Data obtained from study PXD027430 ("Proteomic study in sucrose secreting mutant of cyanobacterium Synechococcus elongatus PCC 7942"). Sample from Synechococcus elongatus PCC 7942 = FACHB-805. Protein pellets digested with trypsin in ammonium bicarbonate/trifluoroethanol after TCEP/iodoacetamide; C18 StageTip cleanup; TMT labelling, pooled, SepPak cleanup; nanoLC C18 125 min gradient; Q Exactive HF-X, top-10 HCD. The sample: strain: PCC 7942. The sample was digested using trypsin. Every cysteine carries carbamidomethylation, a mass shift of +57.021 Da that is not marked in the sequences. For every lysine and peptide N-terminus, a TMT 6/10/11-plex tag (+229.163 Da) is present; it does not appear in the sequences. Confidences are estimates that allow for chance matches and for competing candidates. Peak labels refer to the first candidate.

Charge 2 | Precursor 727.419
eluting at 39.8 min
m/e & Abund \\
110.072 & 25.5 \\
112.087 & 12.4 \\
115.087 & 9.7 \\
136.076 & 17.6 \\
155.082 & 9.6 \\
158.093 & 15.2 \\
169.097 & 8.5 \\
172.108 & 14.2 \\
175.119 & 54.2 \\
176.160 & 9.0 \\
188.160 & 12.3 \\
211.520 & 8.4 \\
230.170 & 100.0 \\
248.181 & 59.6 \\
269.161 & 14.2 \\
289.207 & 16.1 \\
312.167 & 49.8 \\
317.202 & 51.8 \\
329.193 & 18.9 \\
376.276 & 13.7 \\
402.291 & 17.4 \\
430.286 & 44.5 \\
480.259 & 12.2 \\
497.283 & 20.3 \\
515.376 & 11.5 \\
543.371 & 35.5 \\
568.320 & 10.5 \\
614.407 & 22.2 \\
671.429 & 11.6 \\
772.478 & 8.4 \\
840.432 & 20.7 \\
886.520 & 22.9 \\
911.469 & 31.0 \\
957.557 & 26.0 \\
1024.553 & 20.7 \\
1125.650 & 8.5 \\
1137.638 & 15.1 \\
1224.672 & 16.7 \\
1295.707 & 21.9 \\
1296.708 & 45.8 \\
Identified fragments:
- 175.12: y1
- 329.19: y3
- 497.28: y5
- 568.32: y6
- 840.43: y9
- 911.47: y10
- 1024.55: y11
- 1137.64: y12
- 317.20: b1
- 430.29: b2
- 543.37: b3
- 614.41: b4
- 671.43: b5
- 772.48: b6
- 886.52: b7
- 957.56: b8
- 1125.65: b10
- 158.09: y1-NH3
- 312.17: y3-NH3
- 480.26: y5-NH3
- 289.21: a1
- 402.29: a2
- 515.38: a3
- 155.08: int PG
- 169.10: int AP
- 112.09: Imm-R-NH3
- 230.17: intact tag
Best candidate: SLLAGTNAPAPGR
Reliability: confident, 99%
PTMs: only the fixed ones
Explained intensity: 72%
Backbone bonds with an ion: 10 of 12
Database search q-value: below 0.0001
Order not fixed by the main ion series: P9-A10, P11-G12